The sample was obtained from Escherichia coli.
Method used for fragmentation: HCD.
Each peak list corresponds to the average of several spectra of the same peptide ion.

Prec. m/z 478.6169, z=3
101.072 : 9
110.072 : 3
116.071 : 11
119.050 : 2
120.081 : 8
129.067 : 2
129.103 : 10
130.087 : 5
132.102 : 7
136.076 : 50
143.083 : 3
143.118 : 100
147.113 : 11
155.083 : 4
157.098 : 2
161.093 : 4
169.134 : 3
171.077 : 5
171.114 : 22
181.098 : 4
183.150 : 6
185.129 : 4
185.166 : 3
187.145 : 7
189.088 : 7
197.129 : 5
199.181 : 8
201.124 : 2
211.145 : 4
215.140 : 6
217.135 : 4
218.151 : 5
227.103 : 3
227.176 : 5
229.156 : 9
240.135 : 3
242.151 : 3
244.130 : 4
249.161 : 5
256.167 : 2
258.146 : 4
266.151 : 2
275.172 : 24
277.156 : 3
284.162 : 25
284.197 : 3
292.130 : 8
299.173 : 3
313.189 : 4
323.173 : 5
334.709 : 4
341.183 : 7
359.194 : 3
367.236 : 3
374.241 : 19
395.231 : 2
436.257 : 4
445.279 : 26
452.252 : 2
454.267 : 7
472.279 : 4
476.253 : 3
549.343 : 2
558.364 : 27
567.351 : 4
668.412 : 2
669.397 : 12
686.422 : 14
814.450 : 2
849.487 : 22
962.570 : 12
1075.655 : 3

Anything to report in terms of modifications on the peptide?
Negative.

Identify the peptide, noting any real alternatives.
{"GISTILYQLAVGAK": 0.99}

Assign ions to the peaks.
143.118 is a2, 136.076 is immonium Y, 558.364 is y6, 445.279 is y5, 275.172 is y3, 171.114 is b2, 849.487 is y8, 374.241 is y4, 686.422 is y7, 962.570 is y9, 669.397 is y7-NH3, 147.113 is y1, 129.103 is y1-H2O, 101.072 is immonium Q, 199.181 is internal-IL-CO, 292.130 is internal-YQ, 189.088 is internal-ST, 341.183 is b4-H2O, 187.145 is internal-TI-CO, 454.267 is b5-H2O, 215.140 is internal-TI, 130.087 is y1-NH3, 171.077 is internal-ST-H2O, 218.151 is y2, 197.129 is internal-TI-H2O, 227.176 is internal-IL, 249.161 is internal-LY-CO, 313.189 is internal-QLA, 258.146 is b3, 161.093 is internal-ST-CO, 567.351 is b6-H2O, 472.279 is b5, 185.129 is internal-LA, 240.135 is b3-H2O, 284.197 is internal-LAV, 277.156 is internal-LY, 242.151 is internal-QL, 476.253 is internal-YQLA, 299.173 is internal-AVGA, 1075.655 is y10, 359.194 is b4, 129.067 is internal-GA, 201.124 is y2-NH3, 157.098 is internal-VG

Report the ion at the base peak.
The ion observed at m/z 143.118 is a2. It represents the first 2 residues (GI), charge 1+, minus CO.

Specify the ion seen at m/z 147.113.
Ion y1 is the peak at m/z 147.113: the last residue (K), charge 1+.